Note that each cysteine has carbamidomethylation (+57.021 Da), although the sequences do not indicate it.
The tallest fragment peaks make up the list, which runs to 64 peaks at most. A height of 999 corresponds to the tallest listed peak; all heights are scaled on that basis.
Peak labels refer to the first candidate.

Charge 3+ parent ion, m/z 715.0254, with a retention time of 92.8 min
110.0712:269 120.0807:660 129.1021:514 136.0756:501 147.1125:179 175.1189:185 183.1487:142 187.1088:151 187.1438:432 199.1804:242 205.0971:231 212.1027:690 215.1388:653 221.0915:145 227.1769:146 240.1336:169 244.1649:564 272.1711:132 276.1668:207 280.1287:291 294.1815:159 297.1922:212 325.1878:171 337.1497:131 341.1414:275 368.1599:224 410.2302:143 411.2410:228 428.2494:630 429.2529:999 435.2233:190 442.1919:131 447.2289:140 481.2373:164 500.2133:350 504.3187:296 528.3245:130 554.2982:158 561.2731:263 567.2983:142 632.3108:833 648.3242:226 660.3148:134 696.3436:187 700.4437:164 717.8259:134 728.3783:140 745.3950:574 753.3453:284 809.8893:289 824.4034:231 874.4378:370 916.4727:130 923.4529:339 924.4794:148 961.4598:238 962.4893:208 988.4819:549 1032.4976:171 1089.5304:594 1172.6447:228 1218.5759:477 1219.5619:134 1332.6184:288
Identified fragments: y1 at 175.1189; y2 at 272.1711; y5 at 567.2983; y6 at 696.3436; y7 at 824.4034; y8 at 961.4598; y8++ at 481.2373; y9 at 1032.4976; y10 at 1218.5759; y11++ at 660.3148; y12++ at 717.8259; y13++ at 753.3453; y14++ at 809.8893; y17++ at 923.4529; y18+++ at 648.3242; Imm-H at 110.0712
Suggested sequence: LSPGGLLADTWAHQEGTHPR
Probability: 99%
Modified residues: none; Chemical formula: C94H143N29O29; Share of listed intensity explained: 19%; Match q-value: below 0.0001; Protein: Serine/threonine-protein kinase TBK1 (Tbk1, Q9WUN2); Location: 526-545; Taxon: Mus musculus

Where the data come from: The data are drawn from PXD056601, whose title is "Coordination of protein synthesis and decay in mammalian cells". Taxonomy: Mus musculus. Protease for the digest: trypsin. The instrument was Orbitrap Exploris 480, and the fragmentation method was HCD.